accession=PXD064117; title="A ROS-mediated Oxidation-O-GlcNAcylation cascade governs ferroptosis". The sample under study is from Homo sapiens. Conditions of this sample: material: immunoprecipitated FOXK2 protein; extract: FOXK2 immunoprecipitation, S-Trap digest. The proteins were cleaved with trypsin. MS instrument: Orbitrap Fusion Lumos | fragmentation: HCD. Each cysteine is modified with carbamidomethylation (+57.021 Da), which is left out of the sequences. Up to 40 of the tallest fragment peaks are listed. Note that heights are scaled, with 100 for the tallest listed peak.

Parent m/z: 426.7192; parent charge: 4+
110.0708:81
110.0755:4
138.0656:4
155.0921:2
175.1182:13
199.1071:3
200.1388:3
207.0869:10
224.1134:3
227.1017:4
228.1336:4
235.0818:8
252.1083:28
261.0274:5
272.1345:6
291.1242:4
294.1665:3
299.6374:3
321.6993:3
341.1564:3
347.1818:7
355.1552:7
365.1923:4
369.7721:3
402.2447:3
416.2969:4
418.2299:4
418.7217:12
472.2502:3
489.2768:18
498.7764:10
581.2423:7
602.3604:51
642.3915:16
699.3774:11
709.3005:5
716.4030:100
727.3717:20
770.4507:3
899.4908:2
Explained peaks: y(1) +R = 175.1182, y(3) +LK = 416.2969, y(5) +PE = 642.3915, y(5)^2 = 321.6993, y(6) +Q = 770.4507, y(7) +E = 899.4908, y(8)^2 +P = 498.7764, b(2) +RH = 294.1665, y(3)-NH3^2 = 200.1388, b(4)-H2O^2 = 224.1134, immonium H = 110.0708
First choice: RHNGDQPEQPELKR
Chance of being right: 99%
Mass error: -1.3 ppm
Intensity explained: 29%
From protein: Forkhead box protein K2 (FOXK2, Q01167)
Position in protein: 618-631
Species: Homo sapiens
Order taken from the database: R1-H2, N3-Q6, P10-E11, L12-K13
Probable second peptide in the scan: HNLSLNR (2+, m/z 427.24): b(2) = 252.1083, b(3) = 365.1923, y(3) = 402.2447, y(4) = 489.2768, y(5) = 602.3604, y(6) = 716.4030